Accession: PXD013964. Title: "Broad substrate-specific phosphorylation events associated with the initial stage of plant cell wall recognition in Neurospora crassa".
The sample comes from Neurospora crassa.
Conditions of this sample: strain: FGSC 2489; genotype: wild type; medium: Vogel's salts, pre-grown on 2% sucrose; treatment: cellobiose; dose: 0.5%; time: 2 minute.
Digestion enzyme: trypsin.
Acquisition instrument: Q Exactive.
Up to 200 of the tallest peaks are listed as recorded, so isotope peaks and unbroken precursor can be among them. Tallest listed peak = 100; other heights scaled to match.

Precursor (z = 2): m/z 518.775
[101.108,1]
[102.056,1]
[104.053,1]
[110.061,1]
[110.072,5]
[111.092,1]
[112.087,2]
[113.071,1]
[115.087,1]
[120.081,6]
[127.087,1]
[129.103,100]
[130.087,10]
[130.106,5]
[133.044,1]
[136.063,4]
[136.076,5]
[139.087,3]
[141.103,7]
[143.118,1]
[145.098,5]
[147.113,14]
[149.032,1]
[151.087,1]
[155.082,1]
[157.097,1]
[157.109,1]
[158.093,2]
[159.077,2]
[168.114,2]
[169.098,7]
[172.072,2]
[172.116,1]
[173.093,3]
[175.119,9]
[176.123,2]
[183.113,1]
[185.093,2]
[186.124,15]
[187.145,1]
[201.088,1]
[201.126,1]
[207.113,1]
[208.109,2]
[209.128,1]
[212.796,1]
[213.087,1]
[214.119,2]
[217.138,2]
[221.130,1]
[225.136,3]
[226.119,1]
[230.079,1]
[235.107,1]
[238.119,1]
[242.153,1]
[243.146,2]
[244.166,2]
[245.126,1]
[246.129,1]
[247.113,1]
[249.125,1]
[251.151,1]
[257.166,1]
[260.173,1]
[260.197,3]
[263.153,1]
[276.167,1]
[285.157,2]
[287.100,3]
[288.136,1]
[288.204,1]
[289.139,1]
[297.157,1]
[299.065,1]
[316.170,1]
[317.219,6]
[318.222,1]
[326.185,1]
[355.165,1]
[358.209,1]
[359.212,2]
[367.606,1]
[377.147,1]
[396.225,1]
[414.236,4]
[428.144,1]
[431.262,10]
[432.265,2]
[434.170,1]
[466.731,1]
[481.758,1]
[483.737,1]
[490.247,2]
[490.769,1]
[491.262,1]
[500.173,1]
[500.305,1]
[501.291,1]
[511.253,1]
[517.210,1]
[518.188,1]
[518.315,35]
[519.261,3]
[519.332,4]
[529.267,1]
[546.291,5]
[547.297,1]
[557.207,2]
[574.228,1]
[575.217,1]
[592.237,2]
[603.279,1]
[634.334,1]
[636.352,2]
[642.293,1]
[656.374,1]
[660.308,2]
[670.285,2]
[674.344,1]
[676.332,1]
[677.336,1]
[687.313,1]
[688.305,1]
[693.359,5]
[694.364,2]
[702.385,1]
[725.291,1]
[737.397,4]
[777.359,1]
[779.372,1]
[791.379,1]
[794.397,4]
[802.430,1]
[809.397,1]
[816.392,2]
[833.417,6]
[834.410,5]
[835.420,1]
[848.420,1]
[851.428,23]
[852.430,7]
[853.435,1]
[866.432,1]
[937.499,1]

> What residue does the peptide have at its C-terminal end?
Lysine, written K.

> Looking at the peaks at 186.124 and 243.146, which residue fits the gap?
The gap equals 57.022 and corresponds to glycine (G), which has a residue mass of 57.021.

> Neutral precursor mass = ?
1035.535 Da, obtained as 2 × (m/z − 1.00728).

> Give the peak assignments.
y(1)+ 147.113 | y(2)+ 260.197 | y(3)+ 317.219 | y(4)+ 431.262 | y(5)+ 546.291 | y(6)+ 693.359 | y(8)+ 851.428 | b(2)+ 186.124 | b(3)+ 243.146 | b(5)+ 491.262 | b(8)+ 777.359 | y(1)-H2O+ 129.103 | y(1)-NH3+ 130.087 | y(4)-NH3+ 414.236 | y(5)-NH3+ 529.267 | y(6)-NH3+ 676.332 | y(8)-H2O+ 833.417 | b(2)-H2O+ 168.114 | b(2)-NH3+ 169.098 | b(3)-H2O+ 225.136 | b(3)-NH3+ 226.119 | b(4)-H2O+ 326.185 | GT internal 159.077 | NG internal 172.072 | TF-CO internal 221.130 | DN internal 230.079 | TF internal 249.125 | NGL internal 285.157 | DNG internal 287.100 | FDN internal 377.147 | FDNG internal 434.170 | imm. K 101.108 | imm. F 120.081 | y(1)-H2O+ isotope 130.106 | y(3)+ isotope 318.222 | y(4)+ isotope 432.265 | y(5)+ isotope 547.297 | y(6)+ isotope 694.364 | y(8)+ isotope 852.430 | y(8)+ 2nd isotope 853.435

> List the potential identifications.
GKGTFDNGLK (0.99)

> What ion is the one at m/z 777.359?
The annotation at m/z 777.359 is b(8)+, which stands for the first 8 residues (GKGTFDNG), charge 1+.